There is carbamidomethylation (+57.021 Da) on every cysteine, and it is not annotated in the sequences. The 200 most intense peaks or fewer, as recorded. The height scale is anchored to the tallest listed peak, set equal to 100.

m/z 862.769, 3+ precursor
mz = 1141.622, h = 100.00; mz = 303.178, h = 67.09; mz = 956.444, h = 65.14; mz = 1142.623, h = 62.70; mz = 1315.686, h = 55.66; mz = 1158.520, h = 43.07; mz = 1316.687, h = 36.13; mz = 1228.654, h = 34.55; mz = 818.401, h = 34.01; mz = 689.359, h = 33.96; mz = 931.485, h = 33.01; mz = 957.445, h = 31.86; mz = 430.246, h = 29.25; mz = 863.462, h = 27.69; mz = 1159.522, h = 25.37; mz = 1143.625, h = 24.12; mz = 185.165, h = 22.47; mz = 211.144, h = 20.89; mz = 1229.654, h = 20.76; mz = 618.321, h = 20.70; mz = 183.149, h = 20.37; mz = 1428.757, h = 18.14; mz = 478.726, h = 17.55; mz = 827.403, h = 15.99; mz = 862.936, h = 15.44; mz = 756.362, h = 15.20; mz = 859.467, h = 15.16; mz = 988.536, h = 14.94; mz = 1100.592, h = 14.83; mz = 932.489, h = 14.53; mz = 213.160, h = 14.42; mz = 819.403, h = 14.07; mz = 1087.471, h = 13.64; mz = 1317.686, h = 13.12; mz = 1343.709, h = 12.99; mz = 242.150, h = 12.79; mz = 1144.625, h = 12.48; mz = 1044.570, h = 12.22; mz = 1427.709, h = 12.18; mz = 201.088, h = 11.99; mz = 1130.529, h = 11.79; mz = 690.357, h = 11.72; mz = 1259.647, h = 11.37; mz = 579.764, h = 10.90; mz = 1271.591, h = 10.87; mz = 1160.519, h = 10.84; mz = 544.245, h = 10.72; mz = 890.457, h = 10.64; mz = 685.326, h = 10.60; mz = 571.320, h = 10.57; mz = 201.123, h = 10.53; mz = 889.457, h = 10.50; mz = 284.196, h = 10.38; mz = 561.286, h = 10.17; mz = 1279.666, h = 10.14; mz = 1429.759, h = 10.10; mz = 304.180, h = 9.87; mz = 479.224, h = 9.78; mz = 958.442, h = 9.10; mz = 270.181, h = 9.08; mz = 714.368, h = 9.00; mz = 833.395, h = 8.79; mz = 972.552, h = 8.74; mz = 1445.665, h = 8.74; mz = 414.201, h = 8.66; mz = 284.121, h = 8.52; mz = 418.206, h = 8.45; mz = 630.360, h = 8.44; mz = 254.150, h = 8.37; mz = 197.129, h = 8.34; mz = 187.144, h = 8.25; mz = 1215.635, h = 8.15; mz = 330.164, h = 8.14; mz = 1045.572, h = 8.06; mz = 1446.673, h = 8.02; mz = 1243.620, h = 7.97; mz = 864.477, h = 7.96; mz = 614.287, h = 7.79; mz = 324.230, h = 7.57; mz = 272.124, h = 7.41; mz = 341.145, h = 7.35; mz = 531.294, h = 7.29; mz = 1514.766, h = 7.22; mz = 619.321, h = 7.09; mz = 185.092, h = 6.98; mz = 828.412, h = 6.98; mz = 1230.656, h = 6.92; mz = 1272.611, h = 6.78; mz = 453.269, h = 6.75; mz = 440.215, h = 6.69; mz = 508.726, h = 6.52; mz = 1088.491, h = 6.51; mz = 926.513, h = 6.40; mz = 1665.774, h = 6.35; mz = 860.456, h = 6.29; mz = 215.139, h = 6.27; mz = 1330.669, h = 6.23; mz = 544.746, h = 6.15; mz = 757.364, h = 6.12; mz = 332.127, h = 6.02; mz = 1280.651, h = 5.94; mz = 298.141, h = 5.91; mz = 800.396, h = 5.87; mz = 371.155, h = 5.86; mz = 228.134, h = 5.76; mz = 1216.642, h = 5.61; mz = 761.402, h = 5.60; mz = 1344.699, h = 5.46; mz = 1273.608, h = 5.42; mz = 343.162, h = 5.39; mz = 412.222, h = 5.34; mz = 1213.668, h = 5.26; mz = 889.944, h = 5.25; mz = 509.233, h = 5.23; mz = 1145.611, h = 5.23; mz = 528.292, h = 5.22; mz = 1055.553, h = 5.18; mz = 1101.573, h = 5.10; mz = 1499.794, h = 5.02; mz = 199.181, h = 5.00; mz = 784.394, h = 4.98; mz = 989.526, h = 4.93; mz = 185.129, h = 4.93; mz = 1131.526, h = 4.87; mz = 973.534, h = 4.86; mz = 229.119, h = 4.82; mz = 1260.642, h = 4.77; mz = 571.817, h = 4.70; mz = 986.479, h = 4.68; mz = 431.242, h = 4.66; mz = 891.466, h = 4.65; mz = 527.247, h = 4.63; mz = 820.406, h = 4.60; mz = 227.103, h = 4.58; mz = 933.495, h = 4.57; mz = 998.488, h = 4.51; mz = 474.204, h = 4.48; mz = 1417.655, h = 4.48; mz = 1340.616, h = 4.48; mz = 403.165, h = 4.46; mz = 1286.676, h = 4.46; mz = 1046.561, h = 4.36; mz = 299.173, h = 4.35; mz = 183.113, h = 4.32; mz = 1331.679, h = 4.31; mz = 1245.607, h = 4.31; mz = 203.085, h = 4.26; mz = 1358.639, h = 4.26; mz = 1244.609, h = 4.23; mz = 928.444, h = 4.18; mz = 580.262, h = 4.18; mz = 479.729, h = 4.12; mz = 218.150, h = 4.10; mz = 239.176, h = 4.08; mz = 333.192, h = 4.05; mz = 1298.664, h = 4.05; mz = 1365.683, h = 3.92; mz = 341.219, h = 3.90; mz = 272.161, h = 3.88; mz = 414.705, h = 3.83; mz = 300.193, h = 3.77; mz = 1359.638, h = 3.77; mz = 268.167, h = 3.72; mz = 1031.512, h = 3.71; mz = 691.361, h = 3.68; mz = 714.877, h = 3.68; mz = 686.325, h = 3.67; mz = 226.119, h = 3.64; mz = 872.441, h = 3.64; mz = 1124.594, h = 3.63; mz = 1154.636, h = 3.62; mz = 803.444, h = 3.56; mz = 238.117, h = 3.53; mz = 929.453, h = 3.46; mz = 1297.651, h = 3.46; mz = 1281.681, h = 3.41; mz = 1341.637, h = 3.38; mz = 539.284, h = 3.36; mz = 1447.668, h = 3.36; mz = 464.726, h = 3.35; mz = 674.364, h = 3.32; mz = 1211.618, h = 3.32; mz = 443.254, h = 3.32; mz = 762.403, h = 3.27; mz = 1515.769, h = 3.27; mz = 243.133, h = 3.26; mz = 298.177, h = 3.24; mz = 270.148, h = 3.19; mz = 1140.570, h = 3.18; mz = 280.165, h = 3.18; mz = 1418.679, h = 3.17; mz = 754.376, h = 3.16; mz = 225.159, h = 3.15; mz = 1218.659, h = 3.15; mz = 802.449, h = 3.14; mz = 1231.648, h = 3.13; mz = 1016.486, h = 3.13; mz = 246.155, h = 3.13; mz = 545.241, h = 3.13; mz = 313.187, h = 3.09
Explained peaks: 246.16 y2+ +AR, 303.18 y3+ +G, 418.21 y4+ +D, 531.29 y5+ +I, 618.32 y6+ +S, 689.36 y7+ +A, 818.40 y8+ +E, 931.49 y9+ +L, 1044.57 y10+ +L, 1141.62 y11+ +P, 571.32 y11++, 1228.65 y12+ +S, 1315.69 y13+ +S, 1428.76 y14+ +I, 1499.79 y15+ +A, 614.29 b6+, 685.33 b7+ +A, 343.16 b7++, 756.36 b8+ +A, 827.40 b9+ +A, 414.20 b9++, 956.44 b10+ +E, 478.73 b10++, 544.25 b11++ +M, 1158.52 b12+ +A, 579.76 b12++, 1271.59 b13+ +I, 1358.64 b14+ +S, 1445.67 b15+ +S, 800.40 y8-H2O+, 1124.59 y11-NH3+, 1211.62 y12-NH3+, 1298.66 y13-NH3+, 1340.62 b14-H2O+, 928.44 a10+, 1130.53 a12+, 183.11 internal IS-H2O, 183.15 internal PL-CO, 185.09 internal SP, 185.13 internal AI, 201.09 internal AE, 201.12 internal IS, 203.09 internal MA, 211.14 internal PL, 215.14 internal LE-CO, 229.12 internal ID, 242.15 internal AVA, 243.13 internal LE, 254.15 internal AIS-H2O, 272.12 internal AAE, 272.16 internal AIS, 280.17 internal SPL-H2O, 298.18 internal SPL, 313.19 internal AVAA, 324.23 internal PLL, 332.13 internal AEM, 403.17 internal AAEM, 453.27 internal PLLE, 304.18 y3+ isotope, 414.71 b9++ isotope, 479.22 b10++ isotope, 479.73 b10++ 2nd isotope, 544.75 b11++ isotope, 571.82 y11++ isotope, 580.26 b12++ isotope, 619.32 y6+ isotope, 686.33 b7+ isotope, 690.36 y7+ isotope, 691.36 y7+ 2nd isotope, 757.36 b8+ isotope, 819.40 y8+ isotope, 820.41 y8+ 2nd isotope, 828.41 b9+ isotope, 929.45 a10+ isotope, 932.49 y9+ isotope, 933.50 y9+ 2nd isotope, 957.45 b10+ isotope, 958.44 b10+ 2nd isotope, 1045.57 y10+ isotope, 1131.53 a12+ isotope, 1142.62 y11+ isotope, 1143.63 y11+ 2nd isotope, 1144.63 y11+ 3rd isotope, 1159.52 b12+ isotope, 1160.52 b12+ 2nd isotope, 1229.65 y12+ isotope, 1230.66 y12+ 2nd isotope, 1316.69 y13+ isotope, 1317.69 y13+ 2nd isotope, 1359.64 b14+ isotope, 1429.76 y14+ isotope, 1446.67 b15+ isotope, 1447.67 b15+ 2nd isotope
Call: GDDRAVAAAEMAISSPLLEASIDGAR, probability 99%
Modifications: none
Chemical formula: C107H180N32O40S
Bond coverage: 19 of 25
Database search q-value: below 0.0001
Residues whose order the peaks leave open: G1-V6, A25-R26

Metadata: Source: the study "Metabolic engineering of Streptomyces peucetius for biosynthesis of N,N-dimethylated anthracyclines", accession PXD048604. The sample analysed here came from Streptomyces peucetius subsp. caesius. Digestion enzyme: trypsin. Which instrument and fragmentation? Q Exactive HF and HCD.